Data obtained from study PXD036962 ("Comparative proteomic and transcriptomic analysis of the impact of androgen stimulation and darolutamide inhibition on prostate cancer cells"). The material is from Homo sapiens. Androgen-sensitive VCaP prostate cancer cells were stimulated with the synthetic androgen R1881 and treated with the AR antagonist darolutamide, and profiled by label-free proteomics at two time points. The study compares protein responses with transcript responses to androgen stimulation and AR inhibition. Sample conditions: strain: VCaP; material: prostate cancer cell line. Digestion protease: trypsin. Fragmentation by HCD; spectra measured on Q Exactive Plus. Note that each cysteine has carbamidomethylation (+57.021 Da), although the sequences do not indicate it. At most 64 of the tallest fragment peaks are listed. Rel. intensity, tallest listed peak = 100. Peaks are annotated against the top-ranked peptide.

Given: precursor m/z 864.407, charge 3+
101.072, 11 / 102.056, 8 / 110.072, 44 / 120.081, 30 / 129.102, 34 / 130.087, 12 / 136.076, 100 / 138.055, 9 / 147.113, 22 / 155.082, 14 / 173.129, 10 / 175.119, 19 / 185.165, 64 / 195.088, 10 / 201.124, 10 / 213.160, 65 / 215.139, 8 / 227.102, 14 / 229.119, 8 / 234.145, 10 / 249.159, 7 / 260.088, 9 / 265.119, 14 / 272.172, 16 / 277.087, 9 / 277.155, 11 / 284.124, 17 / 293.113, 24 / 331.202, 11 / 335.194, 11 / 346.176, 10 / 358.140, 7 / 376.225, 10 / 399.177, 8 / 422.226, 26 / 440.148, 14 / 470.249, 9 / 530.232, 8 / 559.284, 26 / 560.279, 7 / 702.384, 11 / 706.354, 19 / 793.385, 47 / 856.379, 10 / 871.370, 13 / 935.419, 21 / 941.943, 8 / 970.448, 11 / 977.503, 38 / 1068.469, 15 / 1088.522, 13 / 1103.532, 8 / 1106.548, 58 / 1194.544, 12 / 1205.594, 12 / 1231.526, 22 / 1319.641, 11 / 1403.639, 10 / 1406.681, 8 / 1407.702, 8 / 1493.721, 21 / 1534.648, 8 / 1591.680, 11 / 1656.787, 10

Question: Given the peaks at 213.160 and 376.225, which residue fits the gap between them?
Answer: Measured gap 163.065 versus residue mass 163.063: a match to tyrosine (Y).

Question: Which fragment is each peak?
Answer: {"147.11": "y1", "234.15": "y2", "335.19": "y3", "422.23": "y4", "559.28": "y5", "706.35": "y6", "793.39": "y7", "977.50": "y9", "1106.55": "y10", "1406.68": "y13", "1493.72": "y14", "1656.79": "y15", "941.94": "y17²⁺", "970.45": "y18²⁺", "213.16": "b2", "376.23": "b3", "935.42": "b8", "129.10": "y1-H2O", "130.09": "y1-NH3", "185.17": "a2", "155.08": "int(GP)", "201.12": "int(VE-CO)", "227.10": "int(PE)", "229.12": "int(VE)", "249.16": "int(LY-CO)", "265.12": "int(YE-CO)", "277.09": "int(EM(ox))", "277.16": "int(LY)", "284.12": "int(GPE)", "293.11": "int(YE)", "440.15": "int(YEM(ox))", "102.06": "imm. E", "110.07": "imm. H", "120.08": "imm. F", "136.08": "imm. Y"}

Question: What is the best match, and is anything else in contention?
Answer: VLYEM(ox)GPEYSSNVELASFHSTSK
Chance of being right: 99%